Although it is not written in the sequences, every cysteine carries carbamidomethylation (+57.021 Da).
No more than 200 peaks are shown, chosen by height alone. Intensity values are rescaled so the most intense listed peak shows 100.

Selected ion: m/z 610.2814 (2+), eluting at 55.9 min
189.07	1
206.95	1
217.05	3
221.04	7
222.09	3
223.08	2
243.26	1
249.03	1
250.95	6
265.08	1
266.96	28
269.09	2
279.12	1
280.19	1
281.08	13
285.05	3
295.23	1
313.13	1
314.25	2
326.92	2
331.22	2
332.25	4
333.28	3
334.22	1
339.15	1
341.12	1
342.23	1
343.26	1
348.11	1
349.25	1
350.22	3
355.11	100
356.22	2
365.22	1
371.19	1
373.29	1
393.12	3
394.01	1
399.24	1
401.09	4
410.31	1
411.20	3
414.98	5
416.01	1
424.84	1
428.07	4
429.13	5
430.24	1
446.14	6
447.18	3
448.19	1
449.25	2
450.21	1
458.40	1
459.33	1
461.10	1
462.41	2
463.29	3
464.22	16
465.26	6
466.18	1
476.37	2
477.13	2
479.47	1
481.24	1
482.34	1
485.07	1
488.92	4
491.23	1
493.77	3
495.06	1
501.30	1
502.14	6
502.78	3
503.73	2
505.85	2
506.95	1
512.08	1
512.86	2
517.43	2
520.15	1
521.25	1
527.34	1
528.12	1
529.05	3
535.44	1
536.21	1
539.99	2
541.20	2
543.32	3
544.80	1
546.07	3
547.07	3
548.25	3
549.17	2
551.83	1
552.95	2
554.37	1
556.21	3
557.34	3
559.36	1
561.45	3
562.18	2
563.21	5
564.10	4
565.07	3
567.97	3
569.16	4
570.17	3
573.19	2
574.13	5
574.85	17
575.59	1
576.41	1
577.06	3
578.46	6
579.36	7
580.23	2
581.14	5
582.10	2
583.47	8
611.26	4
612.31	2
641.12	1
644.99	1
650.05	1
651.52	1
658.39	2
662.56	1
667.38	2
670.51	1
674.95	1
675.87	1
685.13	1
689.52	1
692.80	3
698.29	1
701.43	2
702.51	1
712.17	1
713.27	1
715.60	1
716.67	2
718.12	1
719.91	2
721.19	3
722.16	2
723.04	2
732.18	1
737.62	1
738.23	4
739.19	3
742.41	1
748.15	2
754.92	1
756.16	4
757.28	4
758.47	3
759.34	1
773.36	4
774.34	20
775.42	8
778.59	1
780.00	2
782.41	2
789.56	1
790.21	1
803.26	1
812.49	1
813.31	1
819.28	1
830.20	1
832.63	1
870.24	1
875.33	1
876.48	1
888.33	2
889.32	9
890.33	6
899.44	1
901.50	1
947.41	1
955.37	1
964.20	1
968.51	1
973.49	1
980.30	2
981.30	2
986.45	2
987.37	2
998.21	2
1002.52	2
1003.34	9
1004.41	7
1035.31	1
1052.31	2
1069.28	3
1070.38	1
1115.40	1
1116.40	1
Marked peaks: 222.09 y2; 350.22 y3; 464.22 y4; 774.34 y6; 889.32 y7; 1003.34 y8; 217.05 b2; 756.16 b6; 1069.28 b9; 332.25 y3-H2O; 428.07 b4-H2O; 429.13 b4-NH3; 738.23 b6-H2O; 981.30 b8-NH3; 1052.31 b9-NH3; 581.14 a5; 430.24 b4-NH3 M+1; 465.26 y4 M+1; 775.42 y6 M+1; 890.33 y7 M+1; 1004.41 y8 M+1; 1070.38 b9 M+1
Matches:
#1 DTNDYFNQAK[Label:2H(4)] [0.99]
Formula: C52H70[2H]4N14O20; Monoisotopic mass: 1218.5455 Da; Share of listed intensity explained: 20%; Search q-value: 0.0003; Taxon: Homo sapiens; Measured neutral mass: 1218.548 Da; Order not fixed by the main ion series: D1-T2, Y5-F6

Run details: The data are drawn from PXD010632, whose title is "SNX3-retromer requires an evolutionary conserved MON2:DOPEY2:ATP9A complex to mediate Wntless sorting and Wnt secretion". Taxon: Homo sapiens. The sample: strain: RPE-1; material: cell lysate; extract: GFP nanotrap immunoprecipitation; silac channels: GFP (light), GFP-SNX3 (medium), GFP-SNX12 (heavy). Proteins were subjected to digestion with trypsin. Acquisition: CID on LTQ Orbitrap Velos. MS2 resolution: low (0.5 m/z tolerance).